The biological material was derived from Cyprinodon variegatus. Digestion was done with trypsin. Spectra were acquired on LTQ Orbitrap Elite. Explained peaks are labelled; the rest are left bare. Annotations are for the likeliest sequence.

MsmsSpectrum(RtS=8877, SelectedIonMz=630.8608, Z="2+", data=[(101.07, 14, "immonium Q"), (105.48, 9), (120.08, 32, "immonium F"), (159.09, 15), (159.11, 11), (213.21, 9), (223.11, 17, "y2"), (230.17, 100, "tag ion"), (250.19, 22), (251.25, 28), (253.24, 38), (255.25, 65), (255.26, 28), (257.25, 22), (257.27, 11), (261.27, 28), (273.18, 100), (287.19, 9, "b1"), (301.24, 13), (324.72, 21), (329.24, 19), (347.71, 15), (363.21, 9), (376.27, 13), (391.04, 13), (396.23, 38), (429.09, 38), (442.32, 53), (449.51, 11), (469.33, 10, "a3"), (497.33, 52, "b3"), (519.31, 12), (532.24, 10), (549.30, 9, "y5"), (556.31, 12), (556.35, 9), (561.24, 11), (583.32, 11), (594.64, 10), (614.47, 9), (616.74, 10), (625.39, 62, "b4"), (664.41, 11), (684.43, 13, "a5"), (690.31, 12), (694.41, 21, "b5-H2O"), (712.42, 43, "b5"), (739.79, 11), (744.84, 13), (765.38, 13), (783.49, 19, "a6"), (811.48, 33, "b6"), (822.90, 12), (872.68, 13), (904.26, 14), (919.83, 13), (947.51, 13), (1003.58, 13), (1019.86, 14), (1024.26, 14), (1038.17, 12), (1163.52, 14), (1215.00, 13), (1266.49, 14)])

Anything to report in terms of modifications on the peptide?
Yes. To be listed: a TMT 6/10/11-plex tag on the N-terminus.

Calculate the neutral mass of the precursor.
1259.707 Da, calculated as (m/z − 1.00728) × 2.

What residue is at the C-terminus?
Glycine, G.

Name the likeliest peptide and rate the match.
[TMT6plex]-GPLQSVQVFG, confident

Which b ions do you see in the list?
b1, b3, b4, b5 and b6.